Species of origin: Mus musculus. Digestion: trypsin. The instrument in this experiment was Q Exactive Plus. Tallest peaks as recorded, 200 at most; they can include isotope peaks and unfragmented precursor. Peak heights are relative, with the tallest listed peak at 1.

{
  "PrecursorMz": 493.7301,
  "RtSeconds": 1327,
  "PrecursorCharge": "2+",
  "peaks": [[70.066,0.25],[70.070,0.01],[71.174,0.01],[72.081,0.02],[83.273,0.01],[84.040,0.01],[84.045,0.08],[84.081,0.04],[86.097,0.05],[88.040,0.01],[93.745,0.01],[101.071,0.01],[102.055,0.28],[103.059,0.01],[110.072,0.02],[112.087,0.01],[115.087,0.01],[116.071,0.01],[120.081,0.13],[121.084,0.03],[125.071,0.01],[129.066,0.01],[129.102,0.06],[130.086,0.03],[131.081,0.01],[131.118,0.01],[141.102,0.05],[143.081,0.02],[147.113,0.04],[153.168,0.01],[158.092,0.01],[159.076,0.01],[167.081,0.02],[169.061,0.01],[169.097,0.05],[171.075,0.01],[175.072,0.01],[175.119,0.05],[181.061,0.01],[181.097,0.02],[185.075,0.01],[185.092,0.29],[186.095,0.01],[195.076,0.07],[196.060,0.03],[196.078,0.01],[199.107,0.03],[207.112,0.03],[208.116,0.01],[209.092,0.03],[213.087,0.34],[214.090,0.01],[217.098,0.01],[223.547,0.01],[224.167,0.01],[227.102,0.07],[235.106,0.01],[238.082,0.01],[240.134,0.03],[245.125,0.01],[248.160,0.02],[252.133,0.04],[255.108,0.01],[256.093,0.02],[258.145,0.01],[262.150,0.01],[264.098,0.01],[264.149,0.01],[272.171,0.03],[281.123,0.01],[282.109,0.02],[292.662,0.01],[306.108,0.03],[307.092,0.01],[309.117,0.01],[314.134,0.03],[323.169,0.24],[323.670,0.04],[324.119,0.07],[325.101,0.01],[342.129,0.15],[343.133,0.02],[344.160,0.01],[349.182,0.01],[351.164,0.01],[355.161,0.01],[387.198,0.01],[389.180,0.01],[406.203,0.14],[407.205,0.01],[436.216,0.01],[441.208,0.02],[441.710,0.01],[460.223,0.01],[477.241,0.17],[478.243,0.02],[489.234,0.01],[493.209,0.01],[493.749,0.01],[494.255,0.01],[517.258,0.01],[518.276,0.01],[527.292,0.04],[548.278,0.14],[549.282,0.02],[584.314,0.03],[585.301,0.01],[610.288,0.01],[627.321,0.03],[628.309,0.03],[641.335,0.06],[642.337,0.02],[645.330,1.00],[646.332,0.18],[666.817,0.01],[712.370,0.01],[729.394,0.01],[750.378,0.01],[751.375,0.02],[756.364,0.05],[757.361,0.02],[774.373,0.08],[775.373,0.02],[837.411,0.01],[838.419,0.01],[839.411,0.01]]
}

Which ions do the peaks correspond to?
y1 +R 175.119 | y2 +S 262.150 | y3 +S 349.182 | y4 +G 406.203 | y5 +A 477.241 | y6 +A 548.278 | y7 +P 645.330 | y7++ 323.169 | y8 +E 774.373 | y9++ +P 436.216 | b2 +DP 213.087 | b3 +E 342.129 | y1-NH3 158.092 | y2-NH3 245.125 | y4-NH3 389.180 | y7-H2O 627.321 | y7-NH3 628.309 | y8-H2O 756.364 | b2-H2O 195.076 | b3-H2O 324.119 | a1 88.040 | a2 185.092 | a3 314.134 | internal AG-CO 101.071 | internal AA-CO 115.087 | internal AG 129.066 | internal PA-CO 141.102 | internal AA 143.081 | internal PA 169.097 | internal SS 175.072 | internal PE-CO 199.107 | internal PE-H2O 209.092 | internal PE 227.102 | internal PAA 240.134 | Imm-P 70.066 | Imm-E-H2O 84.045 | Imm-E 102.055 | Imm-R-NH3 112.087 | Imm-E 13C 103.059 | a2 13C 186.095 | b2-H2O 13C 196.078 | b2 13C 214.090 | y7++ 13C 323.670 | b3 13C 343.133 | y4 13C 407.205 | y5 13C 478.243 | y6 13C 549.282 | y7 13C 646.332 | y8-H2O 13C 757.361 | y8 13C 775.373

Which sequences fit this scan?
DPEPAAGSSR
Match probability: 99%

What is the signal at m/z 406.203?
The signal at m/z 406.203 corresponds to y4, namely the last 4 residues (GSSR), charge 1+.

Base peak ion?
You are looking at y7 at m/z 645.330, which corresponds to the last 7 residues (PAAGSSR), charge 1+.

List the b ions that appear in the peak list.
b2 and b3.